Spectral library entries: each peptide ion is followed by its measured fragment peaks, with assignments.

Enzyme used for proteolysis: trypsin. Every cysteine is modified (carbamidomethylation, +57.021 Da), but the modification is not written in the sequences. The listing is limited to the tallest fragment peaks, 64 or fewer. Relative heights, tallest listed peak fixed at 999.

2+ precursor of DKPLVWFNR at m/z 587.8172
201.118(14),226.112(63),226.117(54) = b2-H2O,233.157(13),244.126(48) = b2,280.161(92),282.148(24),300.156(16),310.208(23) = internal PLV,333.147(12)
342.174(21),344.168(16),344.176(15),357.249(13),361.176(18),367.229(22),385.242(11),425.196(11),427.261(19),436.229(22) = y3
437.225(29),437.253(14),454.259(16) = b4,457.742(22) = y7-NH3 2+,466.100(12),468.286(12),474.743(13),478.213(16),508.296(11),520.744(12)
525.334(15),528.247(16),530.271(15),530.302(56) = y8 2+,535.293(36),536.322(11),536.766(15),543.793(13),552.313(15),552.764(14)
554.337(23),559.294(13),561.834(15),580.287(22),605.277(14) = y4-NH3,615.351(13),622.308(347) = y4,658.424(17),662.341(12),671.292(13)
721.373(323) = y5,724.412(20),740.405(15),761.453(54),834.458(236) = y6,847.490(11),850.441(11),869.397(14),915.502(14),916.491(12)
931.508(999) = y7,1004.581(15),1156.612(103),1173.615(346)
Certainty: very high

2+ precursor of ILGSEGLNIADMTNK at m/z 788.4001
230.147(21),284.180(43),284.188(28),312.190(17),340.180(35),362.199(21) = y3,371.228(68) = b4,387.183(40),398.235(25),402.038(23)
419.220(22),419.235(31),437.246(17),440.185(18),440.730(17),482.257(26) = b5-H2O,492.685(27),493.245(38) = y4,494.242(20),500.271(19) = b5
506.332(49),509.290(19),517.746(19),540.292(17),608.265(32) = y5,610.255(21),610.330(31),625.350(17),626.333(33),631.289(20)
647.350(123),653.383(17),655.349(26),660.824(18),661.717(17),666.875(33),670.367(22) = b7,671.223(18),674.368(21),675.816(59)
677.182(19),679.304(162) = y6,680.293(42),711.197(17),731.861(65) = y14 2+,732.362(83) = y14 2+ iso1,756.415(19),767.400(57) = b8-NH3,770.873(42),772.887(18)
777.685(20),779.899(23) = parent-NH3 2+,784.413(28) = b8,790.348(20),790.434(35),792.383(78) = y7,906.435(93) = y8,954.516(40),1019.518(32) = y9,1349.636(21) = y13
1559.746(87),1573.699(41),1575.799(999) = parent,1578.733(731)
Certainty: very high

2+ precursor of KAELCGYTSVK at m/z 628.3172
414.265(18),654.339(50) = y6,659.308(13) = b6,814.371(38) = y7,816.375(22),822.372(16) = b7,927.453(11) = y8,992.442(39) = b9-H2O,1056.499(25) = y9,1109.537(10) = b10
1127.535(21) = y10,1147.595(14),1210.599(12),1237.600(114),1255.626(999) = parent
Certainty: very high